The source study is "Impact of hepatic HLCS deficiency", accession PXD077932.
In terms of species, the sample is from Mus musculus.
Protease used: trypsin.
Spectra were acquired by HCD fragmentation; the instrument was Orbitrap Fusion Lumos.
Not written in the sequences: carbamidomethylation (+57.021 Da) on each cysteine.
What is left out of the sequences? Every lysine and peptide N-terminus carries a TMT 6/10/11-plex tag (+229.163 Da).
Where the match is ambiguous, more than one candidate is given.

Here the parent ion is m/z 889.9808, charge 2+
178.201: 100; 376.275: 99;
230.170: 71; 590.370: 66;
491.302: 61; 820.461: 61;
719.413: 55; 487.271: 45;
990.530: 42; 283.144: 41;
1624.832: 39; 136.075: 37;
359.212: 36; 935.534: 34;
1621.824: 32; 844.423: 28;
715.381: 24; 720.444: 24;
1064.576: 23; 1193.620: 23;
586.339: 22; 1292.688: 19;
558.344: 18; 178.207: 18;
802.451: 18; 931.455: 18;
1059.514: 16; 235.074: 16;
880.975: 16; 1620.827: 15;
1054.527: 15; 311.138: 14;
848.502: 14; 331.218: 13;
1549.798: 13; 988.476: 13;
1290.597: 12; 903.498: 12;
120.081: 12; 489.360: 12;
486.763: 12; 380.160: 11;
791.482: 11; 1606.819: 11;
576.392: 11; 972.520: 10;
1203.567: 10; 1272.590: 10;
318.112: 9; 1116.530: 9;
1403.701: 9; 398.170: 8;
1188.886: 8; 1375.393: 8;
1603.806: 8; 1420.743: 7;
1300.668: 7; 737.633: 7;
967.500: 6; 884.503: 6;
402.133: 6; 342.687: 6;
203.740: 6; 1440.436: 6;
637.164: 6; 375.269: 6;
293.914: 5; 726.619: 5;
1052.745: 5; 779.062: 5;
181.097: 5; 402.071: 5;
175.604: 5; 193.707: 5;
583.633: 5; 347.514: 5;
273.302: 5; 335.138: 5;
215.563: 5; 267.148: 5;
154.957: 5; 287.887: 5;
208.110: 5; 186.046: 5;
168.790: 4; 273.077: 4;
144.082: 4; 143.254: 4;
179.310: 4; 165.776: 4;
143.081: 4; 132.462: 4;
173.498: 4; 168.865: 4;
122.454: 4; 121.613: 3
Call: EQVEESGAGSSLK (almost certain)
Formula: C69[13C]8H129N17[15N]2O28
Precursor mass error: +0.4 ppm
Matched intensity: 40%
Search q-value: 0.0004
Precursor neutral mass: 1777.947 Da
Ion assignments:
376.275: y1
489.360: y2
576.392: y3
720.444: y5
791.482: y6
848.502: y7
935.534: y8
1064.576: y9
1193.620: y10
1292.688: y11
1420.743: y12
359.212: b1
487.271: b2
586.339: b3
715.381: b4
844.423: b5
931.455: b6
988.476: b7
1059.514: b8
1116.530: b9
1203.567: b10
1290.597: b11
1272.590: b11-H2O
331.218: a1
558.344: a3
880.975: parent-H2O++
230.170: tag ion